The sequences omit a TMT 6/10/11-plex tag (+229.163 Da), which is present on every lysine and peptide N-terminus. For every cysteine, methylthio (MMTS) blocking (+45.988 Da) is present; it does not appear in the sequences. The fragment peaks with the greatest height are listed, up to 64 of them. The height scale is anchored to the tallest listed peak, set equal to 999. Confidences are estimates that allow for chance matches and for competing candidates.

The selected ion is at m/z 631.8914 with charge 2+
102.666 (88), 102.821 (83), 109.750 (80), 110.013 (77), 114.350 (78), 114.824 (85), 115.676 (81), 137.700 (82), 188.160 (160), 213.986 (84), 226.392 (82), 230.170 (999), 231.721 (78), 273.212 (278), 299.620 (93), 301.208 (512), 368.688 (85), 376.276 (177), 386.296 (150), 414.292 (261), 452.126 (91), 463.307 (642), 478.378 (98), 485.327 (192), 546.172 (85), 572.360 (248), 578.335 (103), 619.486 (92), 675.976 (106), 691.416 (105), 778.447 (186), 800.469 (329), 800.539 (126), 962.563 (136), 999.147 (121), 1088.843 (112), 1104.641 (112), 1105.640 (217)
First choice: ALASIDSK
Reliability: 99%
Other candidates: none close
Modifications: only the fixed ones
Monoisotopic mass: 1261.7647 Da
Error: +2.8 ppm
Intensity explained: 64%
Backbone bonds with an ion: 7 of 7
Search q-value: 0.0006
Taxon: Oryctolagus cuniculus
Observed mass: 1261.768 Da
Order not fixed by the main ion series: none
Identified fragments:
376.276: y1
463.307: y2
578.335: y3
691.416: y4
778.447: y5
962.563: y7
301.208: b1
414.292: b2
485.327: b3
572.360: b4
800.469: b6
273.212: a1
386.296: a2
230.170: tag ion

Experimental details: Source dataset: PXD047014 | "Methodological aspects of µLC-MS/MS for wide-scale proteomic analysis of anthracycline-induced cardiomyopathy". The sample originates from Oryctolagus cuniculus. Recorded for this sample: strain: New Zealand White; material: left ventricular myocardium; tmt channels: daunorubicin-treated and saline control, 3 animals each. The protein sample was treated with trypsin for digestion. Setup: Q Exactive, HCD.